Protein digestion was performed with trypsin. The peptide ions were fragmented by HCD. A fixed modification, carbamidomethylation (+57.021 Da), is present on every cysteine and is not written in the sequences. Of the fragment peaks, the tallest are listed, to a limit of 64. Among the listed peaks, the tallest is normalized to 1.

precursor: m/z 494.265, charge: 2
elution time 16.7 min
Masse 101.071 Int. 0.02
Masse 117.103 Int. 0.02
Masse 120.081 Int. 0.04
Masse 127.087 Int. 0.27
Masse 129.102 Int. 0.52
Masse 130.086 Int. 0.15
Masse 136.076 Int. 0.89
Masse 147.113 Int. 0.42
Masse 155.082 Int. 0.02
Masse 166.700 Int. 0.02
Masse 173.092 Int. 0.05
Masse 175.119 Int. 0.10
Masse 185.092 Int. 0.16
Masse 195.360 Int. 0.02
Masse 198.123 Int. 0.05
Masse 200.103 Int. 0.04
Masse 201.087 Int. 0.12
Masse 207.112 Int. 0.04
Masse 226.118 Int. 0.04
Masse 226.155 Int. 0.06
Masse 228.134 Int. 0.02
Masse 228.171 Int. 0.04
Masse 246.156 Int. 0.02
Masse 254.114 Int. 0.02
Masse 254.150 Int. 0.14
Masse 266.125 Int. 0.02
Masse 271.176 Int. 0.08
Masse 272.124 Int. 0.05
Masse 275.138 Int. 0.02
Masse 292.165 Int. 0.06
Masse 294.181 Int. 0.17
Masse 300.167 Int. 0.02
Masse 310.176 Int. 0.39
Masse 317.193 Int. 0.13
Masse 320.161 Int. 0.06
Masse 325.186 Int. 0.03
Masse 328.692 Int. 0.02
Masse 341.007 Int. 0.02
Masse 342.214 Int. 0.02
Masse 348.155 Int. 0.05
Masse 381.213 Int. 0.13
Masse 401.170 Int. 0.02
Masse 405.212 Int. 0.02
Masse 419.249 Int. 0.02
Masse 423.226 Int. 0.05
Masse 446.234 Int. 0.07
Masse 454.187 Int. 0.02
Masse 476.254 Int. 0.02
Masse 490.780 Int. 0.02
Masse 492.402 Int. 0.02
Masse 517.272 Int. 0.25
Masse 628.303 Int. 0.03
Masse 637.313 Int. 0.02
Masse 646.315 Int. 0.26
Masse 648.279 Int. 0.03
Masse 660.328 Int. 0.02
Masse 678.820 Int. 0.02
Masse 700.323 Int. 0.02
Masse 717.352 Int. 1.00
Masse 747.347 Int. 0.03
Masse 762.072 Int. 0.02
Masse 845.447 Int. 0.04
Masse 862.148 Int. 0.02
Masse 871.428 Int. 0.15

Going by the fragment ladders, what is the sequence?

The precursor ion (m/z 494.265, charge 2+) has a neutral mass of 986.515 Da.

Stepping through the y ions from the C-terminus, beginning from water plus a proton (19.018):
y1 175.119: +156.101 = R
y2 246.156: +71.037 = A
y3 317.193: +71.037 = A
y4 446.234: +129.041 = E
y5 517.272: +71.038 = A
y6 646.315: +129.043 = E
y7 717.352: +71.037 = A
y8 845.447: +128.095 = K
The whole peptide (MH+) lies 142.08 above the last y ion, matching possibly A + A

b ions in order from the N-terminus, measured from a proton (1.007):
b? 271.176: +270.169 = residues not identified by this step
b? 342.214: +71.038 = A

Reading, N- to C-terminus: <gap 142.08>KAEAEAAR (unresolved stretches are given as masses).

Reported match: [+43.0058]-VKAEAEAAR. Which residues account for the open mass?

[+43.0058]-V accounts for the 142.08 gap (calc. 142.074).
Its calculated mass is 986.515 Da, and the precursor gives 986.515.

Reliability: 99%
Assigned peaks:
mz,ion
175.119,y1
246.156,y2
254.114,int AEA-18
254.150,b2-17
271.176,b2
272.124,int AEA
300.167,y3-17
317.193,y3
325.186,b3-17
342.214,b3
423.226,y8(2+)
446.234,y4
517.272,y5
628.303,y6-18
646.315,y6
700.323,y7-17
717.352,y7
845.447,y8